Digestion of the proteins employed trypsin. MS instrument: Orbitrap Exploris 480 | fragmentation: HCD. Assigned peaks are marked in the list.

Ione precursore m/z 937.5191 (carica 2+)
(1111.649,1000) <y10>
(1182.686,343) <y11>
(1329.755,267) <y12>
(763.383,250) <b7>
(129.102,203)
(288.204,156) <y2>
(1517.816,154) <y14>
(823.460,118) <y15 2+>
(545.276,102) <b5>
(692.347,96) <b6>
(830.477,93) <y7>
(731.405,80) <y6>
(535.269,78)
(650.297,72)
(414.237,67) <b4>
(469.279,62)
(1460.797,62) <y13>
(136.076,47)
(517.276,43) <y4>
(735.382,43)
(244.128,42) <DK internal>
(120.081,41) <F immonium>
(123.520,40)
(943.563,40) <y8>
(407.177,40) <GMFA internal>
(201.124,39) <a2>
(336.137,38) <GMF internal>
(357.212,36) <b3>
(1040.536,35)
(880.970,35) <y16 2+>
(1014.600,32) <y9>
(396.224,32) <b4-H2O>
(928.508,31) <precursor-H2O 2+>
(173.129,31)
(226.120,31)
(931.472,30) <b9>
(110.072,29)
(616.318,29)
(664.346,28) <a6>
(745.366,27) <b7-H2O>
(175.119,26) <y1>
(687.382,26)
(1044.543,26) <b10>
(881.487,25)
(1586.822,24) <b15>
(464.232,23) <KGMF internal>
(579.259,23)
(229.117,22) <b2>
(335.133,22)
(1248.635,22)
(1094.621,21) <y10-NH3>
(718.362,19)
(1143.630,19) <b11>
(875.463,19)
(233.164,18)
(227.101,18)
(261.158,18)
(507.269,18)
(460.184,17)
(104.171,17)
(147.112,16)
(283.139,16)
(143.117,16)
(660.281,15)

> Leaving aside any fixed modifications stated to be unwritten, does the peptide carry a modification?
No modification to report.

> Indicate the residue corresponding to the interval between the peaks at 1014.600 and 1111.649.
Taking the difference yields 97.049, in agreement with proline (P), residue mass 97.053.

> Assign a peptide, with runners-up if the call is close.
IDKGMFAPAIVTINDLR (prob. 99%)

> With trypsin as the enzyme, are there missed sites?
It contains 1, located after K3.

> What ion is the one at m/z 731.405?
Peak at m/z 731.405, assigned y6: the last 6 residues (TINDLR), charge 1+.